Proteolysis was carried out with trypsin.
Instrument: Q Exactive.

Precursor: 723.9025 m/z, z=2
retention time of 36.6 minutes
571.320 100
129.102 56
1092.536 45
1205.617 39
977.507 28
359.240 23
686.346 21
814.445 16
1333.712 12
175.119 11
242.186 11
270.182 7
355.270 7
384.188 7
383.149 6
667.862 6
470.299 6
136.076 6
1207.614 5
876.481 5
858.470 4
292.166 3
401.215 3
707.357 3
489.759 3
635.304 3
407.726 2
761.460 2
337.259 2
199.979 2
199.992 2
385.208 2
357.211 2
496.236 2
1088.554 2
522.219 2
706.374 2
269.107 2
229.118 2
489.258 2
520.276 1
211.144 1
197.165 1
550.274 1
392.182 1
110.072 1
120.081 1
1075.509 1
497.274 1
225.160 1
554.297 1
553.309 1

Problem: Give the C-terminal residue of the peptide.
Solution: The residue is arginine (R).

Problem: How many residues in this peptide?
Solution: Its length is 12 residues.

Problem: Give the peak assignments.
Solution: 175.119 y1 +R; 359.240 y3 +AL; 571.320 y5 +PD; 686.346 y6 +D; 814.445 y7 +K; 407.726 y7++; 977.507 y8 +Y; 489.258 y8++; 1092.536 y9 +D; 1205.617 y10 +I; 1333.712 y11 +K; 242.186 b2 +IK; 355.270 b3 +I; 470.299 b4 +D; 761.460 b6 +YK; 876.481 b7 +D; 1088.554 b9 +PD; 553.309 y5-H2O; 554.297 y5-NH3; 1075.509 y9-NH3; 225.160 b2-NH3; 337.259 b3-H2O; 858.470 b7-H2O; 229.118 int. ID; 292.166 int. YK; 357.211 int. KID; 392.182 int. IDY; 520.276 int. KIDY; 522.219 int. DYKD; 136.076 imm. Y

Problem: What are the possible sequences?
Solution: IKIDYKDPDALR
Chance of being right: 99%

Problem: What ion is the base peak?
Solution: m/z 571.320 is due to y5, that is, the last 5 residues (PDALR), charge 1+.

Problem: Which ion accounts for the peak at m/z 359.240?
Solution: That peak, m/z 359.240, is y3: the last 3 residues (ALR), charge 1+.

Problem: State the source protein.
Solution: Small ribosomal subunit protein bS18 (rpsR, A0A0B7GW71, Treponema phagedenis), residues 47 to 58.

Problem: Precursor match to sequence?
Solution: m/z (calc) = 723.9012; error = +1.8 ppm.